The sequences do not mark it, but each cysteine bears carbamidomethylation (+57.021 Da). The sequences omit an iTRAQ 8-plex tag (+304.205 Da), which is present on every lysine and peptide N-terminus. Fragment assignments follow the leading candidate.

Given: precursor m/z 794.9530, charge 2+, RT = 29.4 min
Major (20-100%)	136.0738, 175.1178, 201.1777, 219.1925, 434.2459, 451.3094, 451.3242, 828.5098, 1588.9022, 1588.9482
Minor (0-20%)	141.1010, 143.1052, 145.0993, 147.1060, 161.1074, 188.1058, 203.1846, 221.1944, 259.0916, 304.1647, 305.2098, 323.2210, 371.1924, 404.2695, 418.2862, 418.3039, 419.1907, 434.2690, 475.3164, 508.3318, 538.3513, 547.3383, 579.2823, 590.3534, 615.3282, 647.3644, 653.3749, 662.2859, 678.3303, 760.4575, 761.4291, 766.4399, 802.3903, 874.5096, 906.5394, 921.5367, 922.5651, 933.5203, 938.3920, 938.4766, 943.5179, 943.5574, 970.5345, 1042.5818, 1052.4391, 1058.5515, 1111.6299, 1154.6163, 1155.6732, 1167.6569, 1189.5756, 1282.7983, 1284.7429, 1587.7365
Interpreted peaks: 175.1178 [y1]; 943.5179 [y9]; 1042.5818 [y10]; 1155.6732 [y11]; 547.3383 [b2]; 761.4291 [b4]; 874.5096 [b5]; 305.2098 [tag ion]
Sequence: ELVN[+0.9840]LVVVAGDR
Match probability: 85%
Modified residues: deamidation on N4
Matched intensity: 12%
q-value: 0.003

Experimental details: organism=Arachis hypogaea. Experimental condition: run type: fraction series; material: shell; extract: high-pH reversed-phase peptide fraction; itraq channels: mixed treatment conditions. Protein digestion was performed with trypsin. The experiment used TripleTOF 5600 as its mass spectrometer.